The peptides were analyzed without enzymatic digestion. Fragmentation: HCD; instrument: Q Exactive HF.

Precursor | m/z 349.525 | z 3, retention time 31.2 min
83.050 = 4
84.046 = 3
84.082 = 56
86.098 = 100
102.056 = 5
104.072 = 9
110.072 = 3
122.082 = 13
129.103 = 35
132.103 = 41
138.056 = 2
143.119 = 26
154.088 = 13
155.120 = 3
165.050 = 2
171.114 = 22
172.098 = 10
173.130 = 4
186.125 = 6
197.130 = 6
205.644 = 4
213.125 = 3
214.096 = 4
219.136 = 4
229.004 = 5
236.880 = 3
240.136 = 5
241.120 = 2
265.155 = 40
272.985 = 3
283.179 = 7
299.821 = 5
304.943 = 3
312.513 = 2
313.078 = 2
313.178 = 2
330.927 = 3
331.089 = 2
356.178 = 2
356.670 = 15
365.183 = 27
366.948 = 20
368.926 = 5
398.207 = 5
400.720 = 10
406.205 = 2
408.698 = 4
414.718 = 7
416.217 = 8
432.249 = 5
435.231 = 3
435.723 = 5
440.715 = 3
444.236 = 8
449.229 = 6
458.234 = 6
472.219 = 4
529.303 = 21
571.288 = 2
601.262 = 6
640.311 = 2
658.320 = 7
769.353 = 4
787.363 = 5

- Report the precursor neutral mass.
  Mass (neutral) 1045.553 Da, computed as (m/z − 1.00728) × 3.

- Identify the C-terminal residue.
  Leucine or isoleucine [L/I].

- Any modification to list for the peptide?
  No, none to report.

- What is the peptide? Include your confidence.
  KEAERDVSL - secure, 99%

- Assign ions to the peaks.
  132.103 y1; 219.136 y2; 365.183 b6^2; 414.718 b7^2; 240.136 b2-H2O; 241.120 b2-NH3; 356.178 b6-H2O^2; 356.670 b6-NH3^2; 406.205 b7-NH3^2; 449.229 b8-H2O^2; 458.234 int(RDVS); 472.219 int(AERD); 84.046 imm. E-H2O; 84.082 imm. K-NH3; 86.098 imm. L/I; 102.056 imm. E

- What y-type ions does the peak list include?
  y1 and y2.

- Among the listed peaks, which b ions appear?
  b6 and b7.